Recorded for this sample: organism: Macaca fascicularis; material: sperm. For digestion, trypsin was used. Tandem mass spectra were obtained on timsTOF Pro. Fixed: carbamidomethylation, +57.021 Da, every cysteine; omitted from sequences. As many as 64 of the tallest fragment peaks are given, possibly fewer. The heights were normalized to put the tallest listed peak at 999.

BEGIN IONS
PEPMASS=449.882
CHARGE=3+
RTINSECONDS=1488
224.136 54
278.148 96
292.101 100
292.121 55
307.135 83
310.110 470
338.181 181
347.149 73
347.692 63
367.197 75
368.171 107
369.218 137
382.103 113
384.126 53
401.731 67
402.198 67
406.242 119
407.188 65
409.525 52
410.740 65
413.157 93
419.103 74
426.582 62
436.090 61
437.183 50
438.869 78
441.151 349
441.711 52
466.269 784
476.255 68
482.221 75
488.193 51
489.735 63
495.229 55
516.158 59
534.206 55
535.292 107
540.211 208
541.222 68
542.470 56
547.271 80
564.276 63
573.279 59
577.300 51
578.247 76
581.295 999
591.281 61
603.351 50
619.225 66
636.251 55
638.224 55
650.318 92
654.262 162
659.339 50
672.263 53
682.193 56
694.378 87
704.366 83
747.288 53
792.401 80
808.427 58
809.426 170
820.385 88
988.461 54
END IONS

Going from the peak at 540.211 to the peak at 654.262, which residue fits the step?
Spacing 114.051 -> asparagine (N), residue mass 114.043.

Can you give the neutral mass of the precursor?
The expression (m/z − 1.00728) × 3 evaluates to 1346.624 Da.

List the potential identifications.
DGHMVNLDKYR (99%)

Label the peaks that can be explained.
292.101 [b3-H2O], 310.110 [b3], 338.181 [y2], 347.692 [y5++], 368.171 [internal HMV], 407.188 [internal DKY], 413.157 [a4], 441.151 [b4], 466.269 [y3], 540.211 [b5], 564.276 [y4-NH3], 578.247 [b10-H2O++], 581.295 [y4], 636.251 [b6-H2O], 654.262 [b6], 694.378 [y5], 808.427 [y6]

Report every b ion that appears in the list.
b3, b4, b5 and b6.

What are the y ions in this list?
y2, y3, y4, y5 and y6.

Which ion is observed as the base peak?
m/z 581.295 is identified as y4, representing the last 4 residues (DKYR), charge 1+.

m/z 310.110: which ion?
Peak m/z 310.110 -> b3: the first 3 residues (DGH), charge 1+.